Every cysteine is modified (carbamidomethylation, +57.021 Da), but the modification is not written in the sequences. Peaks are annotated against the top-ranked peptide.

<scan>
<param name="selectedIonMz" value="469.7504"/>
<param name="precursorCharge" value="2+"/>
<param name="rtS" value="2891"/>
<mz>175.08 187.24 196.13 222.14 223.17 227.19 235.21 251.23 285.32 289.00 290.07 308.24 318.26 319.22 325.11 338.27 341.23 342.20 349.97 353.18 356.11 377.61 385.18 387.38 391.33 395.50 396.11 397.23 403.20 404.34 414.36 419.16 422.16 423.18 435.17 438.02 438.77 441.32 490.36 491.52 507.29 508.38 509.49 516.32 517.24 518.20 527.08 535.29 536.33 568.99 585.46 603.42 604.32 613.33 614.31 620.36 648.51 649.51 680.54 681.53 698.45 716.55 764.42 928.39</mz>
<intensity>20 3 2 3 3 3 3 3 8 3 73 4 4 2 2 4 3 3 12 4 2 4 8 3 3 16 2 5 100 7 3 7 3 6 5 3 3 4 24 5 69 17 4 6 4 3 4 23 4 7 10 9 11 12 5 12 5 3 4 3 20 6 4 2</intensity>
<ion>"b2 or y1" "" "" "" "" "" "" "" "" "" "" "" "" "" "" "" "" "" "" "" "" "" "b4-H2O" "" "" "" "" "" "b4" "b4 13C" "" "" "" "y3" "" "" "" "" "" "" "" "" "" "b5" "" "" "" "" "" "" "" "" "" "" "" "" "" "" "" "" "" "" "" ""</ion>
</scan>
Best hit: SSLDITFR (confidence 85%)
Modifications: none
Source protein: Mannan-binding lectin serine protease 2 (MASP2, O00187)
Location: 111-118
Specificity: one end was not made by the enzyme
Stretches of unproven order: S1-D4, T6-R8

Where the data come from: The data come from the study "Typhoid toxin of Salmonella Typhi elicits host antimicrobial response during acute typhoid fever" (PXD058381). The specimen is from Homo sapiens. Experimental condition: material: blood plasma, immunodepleted of 14 abundant proteins. Protease used: trypsin. Peptides were fragmented with CID and the spectra were recorded on LTQ Orbitrap Elite. Fragment tolerance: 0.5 m/z.